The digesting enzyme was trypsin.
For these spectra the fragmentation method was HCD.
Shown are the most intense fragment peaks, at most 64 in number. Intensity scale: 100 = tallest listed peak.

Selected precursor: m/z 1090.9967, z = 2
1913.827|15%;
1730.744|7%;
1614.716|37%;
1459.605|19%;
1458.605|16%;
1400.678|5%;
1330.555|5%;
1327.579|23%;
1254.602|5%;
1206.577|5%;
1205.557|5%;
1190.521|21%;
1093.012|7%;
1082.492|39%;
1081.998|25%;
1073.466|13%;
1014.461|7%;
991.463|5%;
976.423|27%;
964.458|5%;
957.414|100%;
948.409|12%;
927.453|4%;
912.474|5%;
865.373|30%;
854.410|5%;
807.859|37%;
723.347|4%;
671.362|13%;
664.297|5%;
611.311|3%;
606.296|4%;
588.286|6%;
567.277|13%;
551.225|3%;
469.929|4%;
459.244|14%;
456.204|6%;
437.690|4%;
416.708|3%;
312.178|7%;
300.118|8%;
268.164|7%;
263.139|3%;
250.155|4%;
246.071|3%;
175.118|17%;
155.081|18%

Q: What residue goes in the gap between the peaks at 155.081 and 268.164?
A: For a gap of 113.083, the match is leucine or isoleucine (L/I), with residue mass 113.084.

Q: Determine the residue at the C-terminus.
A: That is arginine (R).

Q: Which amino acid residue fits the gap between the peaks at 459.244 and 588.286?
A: The separation is 129.042, consistent with glutamate (E) at residue mass 129.043.

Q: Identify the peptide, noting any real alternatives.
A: GPLPSN[Deamidated]GVMHVDEC[Carbamidomethyl]VEFHR
Match confidence: 0.99

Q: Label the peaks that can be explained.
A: y1 175.12, y2 312.18, y3 459.24, y4 588.29, y7 976.42, y9 1190.52, y10 1327.58, y10++ 664.30, y11 1458.61, y13 1614.72, y13++ 807.86, y14++ 865.37, y16 1913.83, y16++ 957.41, b2 155.08, b3 268.16, b6 567.28, b9 854.41, b10 991.46, b12 1205.56, y16-H2O++ 948.41, b3-H2O 250.16, parent-H2O++ 1082.00, parent-NH3++ 1082.49, int(PSN[Deamidated]) 300.12, int(PSN[Deamidated]GV) 456.20, y11 M+1 1459.61

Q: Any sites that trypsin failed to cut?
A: None were missed.